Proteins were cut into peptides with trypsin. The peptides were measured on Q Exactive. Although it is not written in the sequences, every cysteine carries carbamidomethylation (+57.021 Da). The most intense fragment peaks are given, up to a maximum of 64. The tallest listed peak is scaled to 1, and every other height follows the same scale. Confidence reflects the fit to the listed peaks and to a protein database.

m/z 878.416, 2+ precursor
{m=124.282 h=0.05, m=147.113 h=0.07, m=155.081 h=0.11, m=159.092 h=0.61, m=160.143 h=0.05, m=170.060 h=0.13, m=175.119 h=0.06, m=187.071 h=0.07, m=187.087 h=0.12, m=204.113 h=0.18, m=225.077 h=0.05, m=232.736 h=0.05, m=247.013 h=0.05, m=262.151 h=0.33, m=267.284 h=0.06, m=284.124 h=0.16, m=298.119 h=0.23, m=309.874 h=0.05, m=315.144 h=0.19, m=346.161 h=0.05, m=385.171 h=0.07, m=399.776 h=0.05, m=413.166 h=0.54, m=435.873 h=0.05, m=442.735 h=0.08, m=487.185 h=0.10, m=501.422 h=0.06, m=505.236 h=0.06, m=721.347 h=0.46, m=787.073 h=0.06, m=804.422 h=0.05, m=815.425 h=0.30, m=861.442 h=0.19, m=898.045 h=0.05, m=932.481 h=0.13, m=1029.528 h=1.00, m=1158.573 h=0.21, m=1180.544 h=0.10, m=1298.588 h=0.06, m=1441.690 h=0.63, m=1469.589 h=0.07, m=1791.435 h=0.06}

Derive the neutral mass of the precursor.
1754.817 Da, calculated as (m/z − 1.00728) × 2.

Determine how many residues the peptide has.
Its length is 16 residues.

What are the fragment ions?
175.119 (y(1)+ +R) | 262.151 (y(2)+ +S) | 505.236 (y(4)+ +QD) | 804.422 (y(7)+ +SIV) | 861.442 (y(8)+ +G) | 932.481 (y(9)+ +A) | 1029.528 (y(10)+ +P) | 1158.573 (y(11)+ +E) | 1441.690 (y(14)+ +PGE) | 721.347 (y(14)++) | 315.144 (b(2)+ +WQ) | 298.119 (b(2)-NH3+) | 155.081 (int. PG) | 187.071 (int. GE) | 284.124 (int. PGE) | 413.166 (int. PGEE) | 159.092 (immonium W)

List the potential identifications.
#1 WQPGEEPAGSIVQDSR, probability 99%

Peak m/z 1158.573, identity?
The peak at m/z 1158.573 is the ion y(11)+, which here means the last 11 residues (EPAGSIVQDSR), charge 1+.

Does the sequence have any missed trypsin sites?
Missed sites: 0.

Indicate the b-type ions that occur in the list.
b2.

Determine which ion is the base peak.
The peak at m/z 1029.528 belongs to y(10)+, i.e. the last 10 residues (PAGSIVQDSR), charge 1+.